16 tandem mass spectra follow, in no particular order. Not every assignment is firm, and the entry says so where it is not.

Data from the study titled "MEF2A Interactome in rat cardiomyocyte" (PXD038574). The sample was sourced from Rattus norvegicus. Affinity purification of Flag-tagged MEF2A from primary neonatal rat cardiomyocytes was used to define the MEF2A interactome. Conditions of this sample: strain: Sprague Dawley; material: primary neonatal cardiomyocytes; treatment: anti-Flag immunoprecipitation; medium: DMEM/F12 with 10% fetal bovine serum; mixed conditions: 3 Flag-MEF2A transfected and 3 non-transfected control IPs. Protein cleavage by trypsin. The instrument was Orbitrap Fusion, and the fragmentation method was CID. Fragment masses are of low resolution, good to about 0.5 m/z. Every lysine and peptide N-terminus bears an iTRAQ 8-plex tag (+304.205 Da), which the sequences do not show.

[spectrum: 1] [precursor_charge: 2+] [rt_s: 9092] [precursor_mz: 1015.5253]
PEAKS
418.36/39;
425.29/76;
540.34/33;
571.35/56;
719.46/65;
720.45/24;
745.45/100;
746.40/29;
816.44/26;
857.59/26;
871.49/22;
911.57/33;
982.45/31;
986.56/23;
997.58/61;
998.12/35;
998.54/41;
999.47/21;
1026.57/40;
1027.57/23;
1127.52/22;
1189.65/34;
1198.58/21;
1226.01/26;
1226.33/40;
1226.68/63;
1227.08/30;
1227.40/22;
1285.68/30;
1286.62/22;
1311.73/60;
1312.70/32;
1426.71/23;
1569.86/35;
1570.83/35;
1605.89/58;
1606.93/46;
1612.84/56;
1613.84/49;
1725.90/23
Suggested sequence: IWDLAQQMSLN(+0.98)SYR [almost certain, 98%]
Calculated monoisotopic mass: 2029.0246 Da
Mass error: +5.7 ppm
Backbone bonds with an ion: 8 of 13
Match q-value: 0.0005
Protein match: Methylosome protein WDR77 (Wdr77, Q4QR85)
Assigned peaks: y_3 425.29; b_3 719.46; y_11 1311.73; b_11 1605.89; y_13 1612.84; y_13 M+1 1613.84; b_11 M+1 1606.93; b_1 418.36; y_4 540.34; y_11 M+1 1312.70; b_3 M+1 720.45; y_12 1426.71; y_7 871.49; y_9 1127.52; y_10 1198.58

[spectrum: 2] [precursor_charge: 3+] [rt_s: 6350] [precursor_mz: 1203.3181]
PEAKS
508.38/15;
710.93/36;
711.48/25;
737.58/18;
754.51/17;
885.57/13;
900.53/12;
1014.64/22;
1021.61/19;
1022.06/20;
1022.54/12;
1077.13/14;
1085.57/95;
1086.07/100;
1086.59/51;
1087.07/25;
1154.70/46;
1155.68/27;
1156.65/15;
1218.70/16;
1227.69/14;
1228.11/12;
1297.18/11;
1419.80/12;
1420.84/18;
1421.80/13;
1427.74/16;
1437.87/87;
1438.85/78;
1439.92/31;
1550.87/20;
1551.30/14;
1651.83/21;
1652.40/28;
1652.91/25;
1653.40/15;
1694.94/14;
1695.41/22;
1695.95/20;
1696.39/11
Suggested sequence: KYGGPPPDSVYSGQ(+0.98)QPSVGTEIFVGK [less likely, 35%] / KYGGPPPDSVYSGQQ(+0.98)PSVGTEIFVGK [less likely, 35%] / KYGGPPPDSVYSGQQPSVGTEIFVGK at M+1 [less likely, 10%]
Assigned peaks (first sequence): b_15(2+) 1086.07; y_11 1437.87; y_11 M+1 1438.85; y_8 1154.70; b_8(2+) 710.93; y_8 M+1 1155.68; b_4 1014.64; b_24(2+) 1550.87; b_14(2+) 1022.06; b_8 1420.84; b_1 737.58; y_4 754.51; b_18-18(2+) 1218.70; y_2 508.38; y_13 1694.94; b_18(2+) 1227.69; b_15-18(2+) 1077.13; b_8 M+1 1421.80; b_11(2+) 885.57; b_2 900.53; y_11-18 1419.80

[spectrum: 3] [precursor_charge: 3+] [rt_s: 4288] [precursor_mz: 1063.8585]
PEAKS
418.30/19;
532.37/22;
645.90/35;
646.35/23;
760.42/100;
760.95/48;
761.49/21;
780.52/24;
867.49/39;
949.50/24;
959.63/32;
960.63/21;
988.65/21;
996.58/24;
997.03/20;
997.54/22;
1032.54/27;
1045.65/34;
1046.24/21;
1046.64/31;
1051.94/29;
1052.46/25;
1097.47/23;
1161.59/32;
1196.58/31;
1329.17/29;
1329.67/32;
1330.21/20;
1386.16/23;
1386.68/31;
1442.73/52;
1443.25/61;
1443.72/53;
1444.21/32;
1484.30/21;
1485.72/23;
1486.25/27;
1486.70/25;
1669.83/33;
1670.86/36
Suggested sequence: LNPNKDNDGASEEAEESGSQGK at M+1 [more likely than not, 70%] / LNPNKDN(+0.98)DGASEEAEESGSQGK [less likely, 10%] / LNPN(+0.98)KDNDGASEEAEESGSQGK [less likely, 10%]
Protein match: protein-serine/threonine phosphatase (Ppm1b, A0A0G2K7Q5)
Assigned peaks (first sequence): b_8(2+) 760.42; y_6 867.49; y_14 M+1 1670.86; b_6(2+) 645.90; y_14 1669.83; b_16(2+) 1161.59; y_9 1196.58; y_20(2+) 1329.17; b_14(2+) 1032.54; y_5 780.52; y_7 996.58; b_15(2+) 1097.47; y_21(2+) 1386.16; b_2 532.37; b_13(2+) 997.03; b_1 418.30

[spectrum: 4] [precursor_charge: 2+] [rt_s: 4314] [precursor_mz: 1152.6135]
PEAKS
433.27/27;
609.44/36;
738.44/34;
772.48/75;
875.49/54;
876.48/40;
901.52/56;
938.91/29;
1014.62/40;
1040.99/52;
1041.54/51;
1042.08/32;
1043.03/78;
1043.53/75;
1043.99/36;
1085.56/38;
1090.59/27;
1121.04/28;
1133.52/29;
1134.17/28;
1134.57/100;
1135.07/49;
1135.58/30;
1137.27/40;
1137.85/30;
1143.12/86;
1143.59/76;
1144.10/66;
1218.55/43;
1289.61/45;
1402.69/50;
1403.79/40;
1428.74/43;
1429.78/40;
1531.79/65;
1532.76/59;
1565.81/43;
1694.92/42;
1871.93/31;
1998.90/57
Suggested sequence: QGTFHSQQALEYGTK at M+1 [almost certain, 99%]
Calculated monoisotopic mass: 2302.2167 Da
Backbone bonds with an ion: 9 of 14
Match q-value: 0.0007
Assigned peaks: precursor-18(2+) 1143.12; y_4 772.48; b_11 1531.79; b_11 M+1 1532.76; y_5 901.52; b_5 875.49; b_10 1402.69; b_9 1289.61; y_10 1428.74; b_8 1218.55; y_11 1565.81; b_12 1694.92; y_10 M+1 1429.78; y_6 1014.62; b_10 M+1 1403.79; y_7 1085.56; y_3 609.44; b_4 738.44; b_1 433.27; b_7 1090.59

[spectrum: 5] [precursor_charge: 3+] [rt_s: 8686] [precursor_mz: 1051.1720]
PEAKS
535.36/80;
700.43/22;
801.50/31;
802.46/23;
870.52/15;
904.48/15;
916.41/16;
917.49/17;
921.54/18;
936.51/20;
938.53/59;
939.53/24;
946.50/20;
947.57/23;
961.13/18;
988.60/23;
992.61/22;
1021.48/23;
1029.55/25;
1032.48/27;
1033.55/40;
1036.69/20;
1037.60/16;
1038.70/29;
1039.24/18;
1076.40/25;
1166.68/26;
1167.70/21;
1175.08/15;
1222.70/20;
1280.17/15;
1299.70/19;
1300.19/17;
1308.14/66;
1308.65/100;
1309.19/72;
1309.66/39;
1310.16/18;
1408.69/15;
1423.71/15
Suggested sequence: DDPEVQFSWFVDDVEVHTAQTQPR at M+2 [highly likely, 90%]
Calculated monoisotopic mass: 3148.5045 Da
Backbone bonds with an ion: 9 of 23
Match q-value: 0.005
Assigned peaks: b_2 535.36; y_22(2+) 1308.14; y_8 938.53; y_7 801.50; y_10 1166.68; y_8 M+1 939.53; b_6 988.60; y_6 700.43; b_14(2+) 992.61; y_10 M+1 1167.70; b_8 1222.70; y_8-17 921.54; y_9 1037.60; b_17(2+) 1175.08; b_9 1408.69

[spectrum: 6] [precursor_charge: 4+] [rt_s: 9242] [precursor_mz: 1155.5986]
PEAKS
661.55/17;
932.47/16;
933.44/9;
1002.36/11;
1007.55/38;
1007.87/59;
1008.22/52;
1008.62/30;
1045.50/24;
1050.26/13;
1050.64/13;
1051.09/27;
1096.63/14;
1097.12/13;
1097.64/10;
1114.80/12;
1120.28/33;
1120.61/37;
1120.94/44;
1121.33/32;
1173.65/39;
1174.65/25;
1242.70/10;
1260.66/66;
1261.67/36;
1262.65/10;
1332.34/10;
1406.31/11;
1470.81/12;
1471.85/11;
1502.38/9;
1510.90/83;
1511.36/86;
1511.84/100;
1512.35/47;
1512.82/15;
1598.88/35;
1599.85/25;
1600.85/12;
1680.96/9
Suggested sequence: GYEDYLQSPLQPLM(+15.99)DNLESQTYEVFEKDPIK at M+1 [about even, 50%] / GYEDYLQSPLQPLM(+15.99)DN(+0.98)LESQTYEVFEKDPIK [less likely, 15%] / GYEDYLQSPLQPLM(+15.99)DNLESQ(+0.98)TYEVFEKDPIK [less likely, 10%] / GYEDYLQSPLQ(+0.98)PLM(+15.99)DNLESQTYEVFEKDPIK [less likely, 5%]
Assigned peaks (first sequence): y_20(2+) 1510.90; b_8 1260.66; y_20(3+) 1007.87; b_7 1173.65; y_23(3+) 1120.61; b_8 M+1 1261.67; b_11 1598.88; b_7 M+1 1174.65; b_11 M+1 1599.85; b_6 1045.50; y_3 661.55; b_5 932.47; y_13(2+) 1096.63; y_21(3+) 1050.64; b_10 1470.81; b_10 M+1 1471.85; y_17(2+) 1332.34; b_8-18 1242.70; b_5 M+1 933.44

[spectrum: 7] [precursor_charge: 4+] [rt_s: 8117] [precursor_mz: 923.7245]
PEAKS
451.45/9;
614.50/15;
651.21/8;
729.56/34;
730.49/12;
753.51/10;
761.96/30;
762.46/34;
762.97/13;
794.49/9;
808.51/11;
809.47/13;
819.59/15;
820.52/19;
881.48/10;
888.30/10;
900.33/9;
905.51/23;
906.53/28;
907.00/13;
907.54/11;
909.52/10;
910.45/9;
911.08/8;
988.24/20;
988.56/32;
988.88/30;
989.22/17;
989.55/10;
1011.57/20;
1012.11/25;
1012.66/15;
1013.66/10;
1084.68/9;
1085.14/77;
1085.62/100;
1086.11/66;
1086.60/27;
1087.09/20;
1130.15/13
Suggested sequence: FSKEEIDQM(+15.99)FAAFPPDVTGNLDYK at M+1 [more likely than not, 70%] / FSKEEIDQ(+0.98)M(+15.99)FAAFPPDVTGNLDYK [less likely, 10%]
Deamidation and a 13C precursor both add about 1 Da.
Assigned peaks (first sequence): b_13(2+) 1085.14; y_3 or b_7(2+) 729.56; y_11(2+) 761.96; y_14(2+) 906.53; b_12(2+) 1011.57; y_2 614.50; y_1 451.45

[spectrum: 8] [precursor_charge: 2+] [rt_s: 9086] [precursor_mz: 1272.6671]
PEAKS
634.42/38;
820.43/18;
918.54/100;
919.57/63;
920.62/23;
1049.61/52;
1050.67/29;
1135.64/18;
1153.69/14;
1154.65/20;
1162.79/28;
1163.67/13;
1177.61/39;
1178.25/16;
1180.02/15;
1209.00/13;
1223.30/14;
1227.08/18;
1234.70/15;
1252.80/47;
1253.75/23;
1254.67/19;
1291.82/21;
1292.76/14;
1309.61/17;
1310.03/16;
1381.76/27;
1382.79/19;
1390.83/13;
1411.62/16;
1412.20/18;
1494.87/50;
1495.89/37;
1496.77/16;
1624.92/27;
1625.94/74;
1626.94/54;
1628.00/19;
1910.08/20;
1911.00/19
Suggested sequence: TIDWVSFVEIMPQNQK at M+1 [highly likely, 90%]
Calculated monoisotopic mass: 2542.3715 Da
Backbone bonds with an ion: 8 of 15
Assigned peaks: y_5 918.54; b_11 1625.94; b_11 M+1 1626.94; y_6 1049.61; b_10 1494.87; b_8 1252.80; b_3 634.42; b_10 M+1 1495.89; y_6 M+1 1050.67; y_7 1162.79; b_9 1381.76; y_11 1624.92; b_8 M+1 1253.75; y_8 1291.82; y_13 1910.08; y_13 M+1 1911.00; b_9 M+1 1382.79; b_4 820.43; b_7-18 1135.64; b_8-18 1234.70; y_8 M+1 1292.76; b_7 1153.69; y_7 M+1 1163.67; y_9 1390.83

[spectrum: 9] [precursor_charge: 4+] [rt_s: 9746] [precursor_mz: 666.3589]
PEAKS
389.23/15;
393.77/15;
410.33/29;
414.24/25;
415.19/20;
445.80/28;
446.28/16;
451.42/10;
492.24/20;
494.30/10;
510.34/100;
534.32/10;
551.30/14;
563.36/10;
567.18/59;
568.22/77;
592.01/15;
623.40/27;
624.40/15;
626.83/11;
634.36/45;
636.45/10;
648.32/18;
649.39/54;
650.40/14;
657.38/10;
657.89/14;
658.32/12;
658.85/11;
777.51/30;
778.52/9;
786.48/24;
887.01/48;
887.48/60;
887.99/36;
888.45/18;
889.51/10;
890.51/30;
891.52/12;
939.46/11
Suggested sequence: DMIILPEMVGSMVGVYN(+0.98)GK [highly likely, 90%]
Calculated monoisotopic mass: 2661.4041 Da
Mass error: +0.9 ppm
Backbone bonds with an ion: 6 of 18
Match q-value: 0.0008
Protein match: Small ribosomal subunit protein uS19 (Rps15, P62845)
Assigned peaks: y_14(2+) 887.01; b_4 777.51; b_5 890.51; y_3 623.40; y_4 786.48; y_3 M+1 624.40; y_4(2+) 393.77; b_2 551.30; b_5 M+1 891.52; y_1 451.42; a_3 636.45; b_4 M+1 778.52

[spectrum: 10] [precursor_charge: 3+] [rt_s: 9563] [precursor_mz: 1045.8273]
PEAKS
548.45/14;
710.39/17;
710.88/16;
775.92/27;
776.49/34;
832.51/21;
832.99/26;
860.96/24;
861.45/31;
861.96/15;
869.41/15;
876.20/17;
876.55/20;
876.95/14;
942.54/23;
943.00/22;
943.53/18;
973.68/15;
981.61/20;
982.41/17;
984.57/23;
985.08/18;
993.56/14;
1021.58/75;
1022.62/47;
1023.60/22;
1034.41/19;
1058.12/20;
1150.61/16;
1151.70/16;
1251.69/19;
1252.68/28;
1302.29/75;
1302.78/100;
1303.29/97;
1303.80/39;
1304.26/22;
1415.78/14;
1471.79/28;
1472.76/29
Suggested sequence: LDWSHNFTN(+0.98)MLGYTEPQFTELMR [more likely than not, 65%] / LDWSHN(+0.98)FTNMLGYTEPQFTELMR [less likely, 15%]
Same sequence; the site is what is uncertain.
Assigned peaks (first sequence): y_8 1021.58; y_21(2+) 1302.29; y_8 M+1 1022.62; b_10(2+) 776.49; b_12(2+) 861.45; y_12 1471.79; b_11(2+) 832.99; b_14-18(2+) 984.57; b_13(2+) 943.00; b_15(2+) 1058.12; y_10 1251.69; y_9 1150.61; b_9(2+) 710.88; b_14(2+) 993.56; y_4 548.45; b_21(2+) 1415.78

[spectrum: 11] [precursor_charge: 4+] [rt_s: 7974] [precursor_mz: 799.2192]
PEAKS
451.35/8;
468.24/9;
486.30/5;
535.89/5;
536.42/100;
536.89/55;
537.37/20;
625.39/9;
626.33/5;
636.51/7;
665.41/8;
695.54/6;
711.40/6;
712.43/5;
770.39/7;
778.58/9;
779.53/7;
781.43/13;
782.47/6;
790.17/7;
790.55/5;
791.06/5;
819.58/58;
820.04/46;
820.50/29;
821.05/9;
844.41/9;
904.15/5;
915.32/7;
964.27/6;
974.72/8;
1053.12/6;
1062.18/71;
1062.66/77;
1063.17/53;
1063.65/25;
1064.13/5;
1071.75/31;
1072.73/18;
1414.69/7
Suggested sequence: GVAGALRPLLQSAVPATSEPPVLDVK [highly likely, 90%]
Calculated monoisotopic mass: 3192.8696 Da
Mass error: -6.8 ppm
Backbone bonds with an ion: 6 of 25
Protein match: Cytochrome b-c1 complex subunit Rieske, mitochondrial (Uqcrfs1, P20788)
Assigned peaks: y_7(2+) 536.42; b_19(2+) 1062.18; b_14(2+) 819.58; y_7 1071.75; y_7 M+1 1072.73; y_4 778.58; y_6 974.72; y_3 665.41; y_1 451.35

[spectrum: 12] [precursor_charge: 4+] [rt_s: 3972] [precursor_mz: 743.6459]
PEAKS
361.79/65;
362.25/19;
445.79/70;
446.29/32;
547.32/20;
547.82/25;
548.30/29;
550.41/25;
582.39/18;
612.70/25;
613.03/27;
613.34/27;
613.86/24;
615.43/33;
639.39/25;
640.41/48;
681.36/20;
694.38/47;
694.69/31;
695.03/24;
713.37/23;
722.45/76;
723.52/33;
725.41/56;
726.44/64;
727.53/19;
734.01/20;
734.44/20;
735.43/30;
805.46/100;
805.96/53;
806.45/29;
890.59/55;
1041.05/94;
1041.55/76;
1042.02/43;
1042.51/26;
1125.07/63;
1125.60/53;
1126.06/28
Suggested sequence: SDAAPAASDSKPSSAEPAPSSK at M+1 [about even, 60%]
Assigned peaks: b_11(2+) 805.46; b_16(2+) 1041.05; y_4 722.45; y_6(2+) 445.79; y_4(2+) 361.79; b_18(2+) 1125.07; y_6 890.59; y_4 M+1 723.52; a_3 550.41; y_11(2+) 681.36

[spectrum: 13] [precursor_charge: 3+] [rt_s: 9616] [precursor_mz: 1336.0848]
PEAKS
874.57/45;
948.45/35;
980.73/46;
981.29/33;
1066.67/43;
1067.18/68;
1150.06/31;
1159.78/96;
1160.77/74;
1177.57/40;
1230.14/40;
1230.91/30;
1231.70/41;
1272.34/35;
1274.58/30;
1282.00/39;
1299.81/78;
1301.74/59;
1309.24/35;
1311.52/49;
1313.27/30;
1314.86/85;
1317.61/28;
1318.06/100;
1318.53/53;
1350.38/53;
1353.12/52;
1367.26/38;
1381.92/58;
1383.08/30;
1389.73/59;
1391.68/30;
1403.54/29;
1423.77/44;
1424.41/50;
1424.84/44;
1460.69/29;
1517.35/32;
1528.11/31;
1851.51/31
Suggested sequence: NIILEEGKEILVGDVGQTVDDPYTTFVK at M+1 [about even, 50%] / NIILEEGKEILVGDVGQ(+0.98)TVDDPYTTFVK [less likely, 5%]
Deamidation and a 13C precursor both add about 1 Da.
Assigned peaks (first sequence): y_7 1159.78; y_7 M+1 1160.77; y_9 1389.73; b_12(2+) 980.73; b_10(2+) 874.57; b_21(2+) 1423.77; b_14(2+) 1066.67; b_19(2+) 1309.24; y_8 1274.58

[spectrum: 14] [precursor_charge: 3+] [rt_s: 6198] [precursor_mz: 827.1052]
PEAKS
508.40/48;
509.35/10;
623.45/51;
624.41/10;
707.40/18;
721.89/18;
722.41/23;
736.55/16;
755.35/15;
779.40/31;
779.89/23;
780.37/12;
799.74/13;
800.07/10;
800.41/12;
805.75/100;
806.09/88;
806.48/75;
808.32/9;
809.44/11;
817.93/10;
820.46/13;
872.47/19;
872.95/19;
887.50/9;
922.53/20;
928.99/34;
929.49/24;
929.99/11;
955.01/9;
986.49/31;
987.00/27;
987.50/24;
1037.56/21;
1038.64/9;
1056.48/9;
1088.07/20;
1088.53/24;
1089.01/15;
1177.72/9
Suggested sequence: SVSELPIM(+15.99)HQDWLN(+0.98)GK [almost certain, 99%]
Calculated monoisotopic mass: 2478.3038 Da
Mass error: -4.0 ppm
Backbone bonds with an ion: 8 of 15
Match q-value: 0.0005
Assigned peaks: y_3 623.45; y_2 508.40; b_13(2+) 928.99; b_11(2+) 779.40; b_14(2+) 986.49; y_6 1037.56; y_5 922.53; b_12(2+) 872.47; b_10(2+) 721.89; b_4 707.40; y_4 736.55; b_5 820.46; y_2 M+1 509.35; y_3 M+1 624.41; b_8 1177.72; y_6 M+1 1038.64

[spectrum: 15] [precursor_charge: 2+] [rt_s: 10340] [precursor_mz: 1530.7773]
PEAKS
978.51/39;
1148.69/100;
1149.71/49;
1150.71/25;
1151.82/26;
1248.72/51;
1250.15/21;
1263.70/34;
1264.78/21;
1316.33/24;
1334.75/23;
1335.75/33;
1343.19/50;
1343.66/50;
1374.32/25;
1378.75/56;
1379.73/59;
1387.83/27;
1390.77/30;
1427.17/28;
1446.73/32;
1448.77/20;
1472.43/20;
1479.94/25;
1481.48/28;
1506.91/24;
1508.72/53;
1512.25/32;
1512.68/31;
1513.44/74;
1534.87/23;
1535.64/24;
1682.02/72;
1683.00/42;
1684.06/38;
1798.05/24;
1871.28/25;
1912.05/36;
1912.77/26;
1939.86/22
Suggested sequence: APSYGAGELLDFSLADAVNQ(+0.98)EFLATR [less likely, 25%] / APSYGAGELLDFSLADAVN(+0.98)QEFLATR [less likely, 25%] / APSYGAGELLDFSLADAVNQEFLATR at M+1 [less likely, 10%]
Assigned peaks (first sequence): b_11 M+1 1379.73; b_11 1378.75; y_25(2+) 1343.19; y_10 1149.71; b_16 1912.05; b_10 1263.70; y_12 1335.75; b_9 1150.71; y_16 1798.05; y_13 1448.77

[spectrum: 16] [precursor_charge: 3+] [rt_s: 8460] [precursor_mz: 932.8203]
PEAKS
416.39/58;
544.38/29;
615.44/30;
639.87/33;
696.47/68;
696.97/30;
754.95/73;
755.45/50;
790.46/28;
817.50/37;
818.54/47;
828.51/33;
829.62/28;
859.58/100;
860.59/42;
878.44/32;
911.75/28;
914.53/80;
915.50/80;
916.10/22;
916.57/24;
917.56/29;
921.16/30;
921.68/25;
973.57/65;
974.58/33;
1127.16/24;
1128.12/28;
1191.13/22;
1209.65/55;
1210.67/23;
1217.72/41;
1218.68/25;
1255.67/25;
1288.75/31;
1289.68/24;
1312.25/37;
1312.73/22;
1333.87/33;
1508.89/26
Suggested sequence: VSN(+0.98)GAGTMSVSLVADENPFAQGALR [highly likely, 90%]
Calculated monoisotopic mass: 2795.4067 Da
Mass error: +11.6 ppm
Backbone bonds with an ion: 8 of 24
Protein match: Gelsolin (GSN, Q3SX14)
Assigned peaks: y_8 859.58; b_13(2+) 754.95; b_12-18(2+) 696.47; y_9 973.57; y_4 416.39; b_10 1209.65; y_8 M+1 860.59; y_11 1217.72; y_9 M+1 974.58; y_12 1288.75; y_6 615.44; y_5 544.38; b_14(2+) 790.46; b_13 1508.89; y_11 M+1 1218.68; y_12 M+1 1289.68; b_20(2+) 1127.16; b_10 M+1 1210.67; b_21(2+) 1191.13